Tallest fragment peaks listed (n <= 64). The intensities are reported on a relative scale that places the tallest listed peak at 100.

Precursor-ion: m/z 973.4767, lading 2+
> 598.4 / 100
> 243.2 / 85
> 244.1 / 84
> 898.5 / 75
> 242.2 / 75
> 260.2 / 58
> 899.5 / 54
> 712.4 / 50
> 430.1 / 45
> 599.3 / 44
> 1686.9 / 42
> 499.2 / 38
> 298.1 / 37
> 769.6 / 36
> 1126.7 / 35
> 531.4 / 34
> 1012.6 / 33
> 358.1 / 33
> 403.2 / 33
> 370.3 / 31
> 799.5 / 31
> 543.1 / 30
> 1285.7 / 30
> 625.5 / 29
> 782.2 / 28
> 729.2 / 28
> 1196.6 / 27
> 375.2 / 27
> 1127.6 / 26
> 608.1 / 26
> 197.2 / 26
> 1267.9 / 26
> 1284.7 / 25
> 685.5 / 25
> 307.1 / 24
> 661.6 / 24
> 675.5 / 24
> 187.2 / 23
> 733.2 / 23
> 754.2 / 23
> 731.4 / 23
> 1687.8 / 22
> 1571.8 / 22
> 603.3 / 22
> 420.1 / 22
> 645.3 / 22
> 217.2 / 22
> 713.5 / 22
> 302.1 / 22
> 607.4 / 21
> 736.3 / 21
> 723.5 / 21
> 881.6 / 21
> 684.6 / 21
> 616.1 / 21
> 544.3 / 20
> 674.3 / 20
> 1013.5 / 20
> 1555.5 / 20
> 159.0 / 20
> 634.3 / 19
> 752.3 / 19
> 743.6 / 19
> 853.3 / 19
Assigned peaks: {"y2": 260.2, "y3": 375.2, "b3": 370.3, "b4": 499.2, "b5": 598.4, "b6": 712.4, "b7": 799.5, "b8": 898.5, "b9": 1012.6, "b10": 1126.7, "b11(2+)": 607.4, "b12": 1284.7, "b15": 1571.8, "b16": 1686.9, "y2-H2O": 242.2, "y2-NH3": 243.2, "y6-NH3": 645.3, "b8-NH3": 881.6, "b11-NH3": 1196.6, "a6 or b13-H2O(2+)": 684.6, "b5 iso1": 599.3, "b6 iso1": 713.5, "b8 iso1": 899.5, "b9 iso1": 1013.5, "b10 iso1": 1127.6, "b16 iso1": 1687.8}
Proposed peptide: KQIEVNSVNNSATDADQI - confident
Elemental formula: C79H132N24O33 | Precursor mass error: -0.0 ppm | Explained intensity: 50% | Bonds covered: 12 of 17 | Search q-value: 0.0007 | Source protein: Copper amine oxidase-like N-terminal domain-containing protein (Ccel_3032, B8I8Z2) | Protein positions: 74-91 | Organism: Ruminiclostridium cellulolyticum | Order taken from the database: K1-I3, T13-A15, Q17-I18

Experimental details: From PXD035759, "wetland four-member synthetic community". A four-species synthetic wetland community (cellulolytic fermenter, sulfate reducer, hydrogenotrophic and acetoclastic methanogens) was grown on cellulose for 7 days, with or without daily sulfate addition, to study cross-feeding and the response to sulfate intrusion. The sample: organism: Ruminiclostridium cellulolyticum + Desulfovibrio vulgaris + Methanospirillum hungatei + Methanosaeta concilii; strain: H10 + Hildenborough + JF-1 + GP6; material: cells (quad-culture cell pellet); medium: modified VM medium with 10 g/L cellulose. The digestion used trypsin. The fragmentation method was HCD, and the measurements were made on LTQ Orbitrap Elite. Low-resolution MS/MS; allow 0.5 m/z on fragment masses.